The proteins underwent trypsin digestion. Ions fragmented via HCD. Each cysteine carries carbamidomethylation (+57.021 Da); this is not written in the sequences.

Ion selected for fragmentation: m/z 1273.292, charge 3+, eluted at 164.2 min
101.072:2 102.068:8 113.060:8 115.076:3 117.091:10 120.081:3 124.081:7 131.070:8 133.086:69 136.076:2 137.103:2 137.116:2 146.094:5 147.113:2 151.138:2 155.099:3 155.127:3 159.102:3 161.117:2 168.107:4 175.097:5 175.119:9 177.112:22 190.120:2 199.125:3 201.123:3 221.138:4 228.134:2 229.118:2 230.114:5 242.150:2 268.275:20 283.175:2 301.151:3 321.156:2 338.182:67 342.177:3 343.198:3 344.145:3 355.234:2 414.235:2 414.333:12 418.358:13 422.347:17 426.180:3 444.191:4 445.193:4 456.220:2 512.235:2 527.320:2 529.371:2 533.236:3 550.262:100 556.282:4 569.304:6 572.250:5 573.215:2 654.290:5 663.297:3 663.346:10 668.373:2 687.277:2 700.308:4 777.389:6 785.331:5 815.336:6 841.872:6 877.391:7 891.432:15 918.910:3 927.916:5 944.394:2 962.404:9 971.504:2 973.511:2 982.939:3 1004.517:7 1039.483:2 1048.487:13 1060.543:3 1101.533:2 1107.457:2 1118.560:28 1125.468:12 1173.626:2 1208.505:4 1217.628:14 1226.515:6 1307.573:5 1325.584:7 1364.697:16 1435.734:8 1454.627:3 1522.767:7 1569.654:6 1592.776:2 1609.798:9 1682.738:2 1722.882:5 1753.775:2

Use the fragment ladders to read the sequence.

Since the precursor at m/z 1273.292 has charge 3+, its neutral mass is 3816.854 Da.

The y ladder begins at 19.018 (water plus a proton) and is read from the C-terminus:
y1 175.119: +156.101 = R
y2 338.182: +163.063 = Y
y4 550.262: +212.080 = perhaps D + P (order unknown)
y5 663.346: +113.084 = L/I
y6 777.389: +114.043 = N
y7 891.432: +114.043 = N
y8 1004.517: +113.085 = L/I
y9 1118.560: +114.043 = N
y10 1217.628: +99.068 = V
y11 1364.697: +147.069 = F
y12 1435.734: +71.037 = A
y13 1522.767: +87.033 = S
y14 1609.798: +87.031 = S
y15 1722.882: +113.084 = L/I
Remaining mass between the last y ion and MH+: 2094.98 = unidentified residues

b ions in order from the N-terminus, measured from a proton (1.007):
b ion 444.191: +443.184 = unidentified residues
b ion 572.250: +128.059 = Q
b ion 700.308: +128.058 = Q
b ion 815.336: +115.028 = D
b ion 962.404: +147.068 = F
b ion 1125.468: +163.064 = Y
b ion 1226.515: +101.047 = T
b ion 1325.584: +99.069 = V
b ion 1454.627: +129.043 = E
b ion 1569.654: +115.027 = D
b ion 1682.738: +113.084 = L/I
b ion 1753.775: +71.037 = A

b 1753.775 plus y 1722.882 differs from the neutral mass plus two protons by 342.21 = unidentified residues

These steps get as far as [443.184 Da]QQDFYTVEDLA[342.21 Da]LSSAFVNLNNL[212.080 Da]YR, leaving the gaps open. L = Leu or Ile.

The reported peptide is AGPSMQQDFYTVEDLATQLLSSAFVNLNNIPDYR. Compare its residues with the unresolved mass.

443.184 = AGPSM (calculated 443.184)
342.21 = TQL (calculated 342.190)
212.080 = PD (calculated 212.080)
The whole peptide comes to 3816.831 Da, against 3816.854 measured.

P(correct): 99%
What each peak is:
175.119  y1
338.182  y2
550.262  y4
663.346  y5
777.389  y6
891.432  y7
1004.517  y8
1118.560  y9
1217.628  y10
1364.697  y11
1435.734  y12
1522.767  y13
1609.798  y14
1722.882  y15
444.191  b5
572.250  b6
700.308  b7
815.336  b8
962.404  b9
1125.468  b10
1226.515  b11
1325.584  b12
1454.627  b13
1569.654  b14
1682.738  b15
1753.775  b16
321.156  y2-NH3
533.236  y4-NH3
1101.533  y9-NH3
1592.776  y14-NH3
973.511  y17-H2O++
426.180  b5-H2O
944.394  b9-H2O
1107.457  b10-H2O
1208.505  b11-H2O
1307.573  b12-H2O
101.072  a2
201.123  internal-TV
228.134  internal-NL
229.118  internal-VE
230.114  internal-TQ
242.150  internal-QL
301.151  internal-ATQ
342.177  internal-NLN
343.198  internal-TQL
344.145  internal-VED
355.234  internal-QLL
414.235  internal-LATQ
445.193  internal-TVED
456.220  internal-NLNN
687.277  internal-PSMQQD
120.081  F immonium
136.076  Y immonium